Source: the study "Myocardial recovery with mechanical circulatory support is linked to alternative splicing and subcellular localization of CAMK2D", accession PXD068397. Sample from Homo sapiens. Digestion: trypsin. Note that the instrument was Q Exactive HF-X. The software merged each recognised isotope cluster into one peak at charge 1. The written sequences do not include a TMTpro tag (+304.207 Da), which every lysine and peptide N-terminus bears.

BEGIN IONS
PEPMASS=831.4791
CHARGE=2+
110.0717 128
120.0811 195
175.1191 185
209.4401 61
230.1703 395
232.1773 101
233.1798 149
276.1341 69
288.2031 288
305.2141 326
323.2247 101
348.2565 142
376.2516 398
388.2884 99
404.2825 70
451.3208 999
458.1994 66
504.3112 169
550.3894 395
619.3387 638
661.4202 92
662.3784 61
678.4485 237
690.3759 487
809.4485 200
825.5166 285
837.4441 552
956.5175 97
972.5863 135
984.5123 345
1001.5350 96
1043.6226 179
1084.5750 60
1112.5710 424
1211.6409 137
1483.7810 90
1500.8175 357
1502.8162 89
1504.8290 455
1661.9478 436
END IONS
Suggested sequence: AQDAFFQVK, 99%
Molecular formula: C65[13C]14H122N14[15N]4O20 | Bonds covered: 8 of 8 | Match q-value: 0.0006 | From protein: Delta(3,5)-Delta(2,4)-dienoyl-CoA isomerase, mitochondrial (ECH1, Q13011) | Position in protein: 188-196 | Residues whose order the peaks leave open: none
Explained peaks:
451.3208,y_1
550.3894,y_2
678.4485,y_3
825.5166,y_4
972.5863,y_5
1043.6226,y_6
376.2516,b_1
504.3112,b_2
619.3387,b_3
690.3759,b_4
837.4441,b_5
984.5123,b_6
1112.5710,b_7
1211.6409,b_8
661.4202,y_3-NH3
348.2565,a_1
662.3784,a_4
809.4485,a_5
956.5175,a_6
1084.5750,a_7
1661.9478,prec
276.1341,FQ internal
120.0811,F immonium
305.2141,cleaved tag